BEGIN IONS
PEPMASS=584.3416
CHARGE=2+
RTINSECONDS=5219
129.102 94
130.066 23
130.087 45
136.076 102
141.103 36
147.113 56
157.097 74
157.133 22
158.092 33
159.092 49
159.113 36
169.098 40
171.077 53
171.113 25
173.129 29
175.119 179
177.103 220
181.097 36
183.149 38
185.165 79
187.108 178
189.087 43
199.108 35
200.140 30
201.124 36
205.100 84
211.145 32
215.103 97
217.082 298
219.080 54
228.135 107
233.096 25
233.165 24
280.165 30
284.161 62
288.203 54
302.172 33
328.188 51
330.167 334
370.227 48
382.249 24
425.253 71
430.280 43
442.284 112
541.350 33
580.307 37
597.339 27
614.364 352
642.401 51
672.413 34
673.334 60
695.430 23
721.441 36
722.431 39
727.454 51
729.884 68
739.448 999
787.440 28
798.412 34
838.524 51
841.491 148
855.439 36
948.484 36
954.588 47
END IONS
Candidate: TDLVPTVPLGR
Match confidence: 0.99
PTMs: none | Formula: C52H90N14O16 | Monoisotopic mass: 1166.6659 Da | Mass error: +2.3 ppm | Explained intensity: 49% | Bond coverage: 7 of 10 | Neutral mass: 1166.669 Da
Marked peaks:
175.119,y1
442.284,y4
541.350,y5
642.401,y6
739.448,y7
370.227,y7++
838.524,y8
217.082,b2
330.167,b3
158.092,y1-NH3
425.253,y4-NH3
721.441,y7-H2O
722.431,y7-NH3
189.087,a2
302.172,a3
171.113,int. LG
173.129,int. TV-CO
181.097,int. PT-H2O
183.149,int. PL-CO
199.108,int. PT
201.124,int. TV
211.145,int. PL
328.188,int. DLV

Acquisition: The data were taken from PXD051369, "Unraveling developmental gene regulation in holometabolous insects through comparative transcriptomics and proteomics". The sample is from Bombyx mori. The peptides come from proteins digested with trypsin. Tandem mass spectra were obtained on Orbitrap Exploris 480 by means of HCD fragmentation.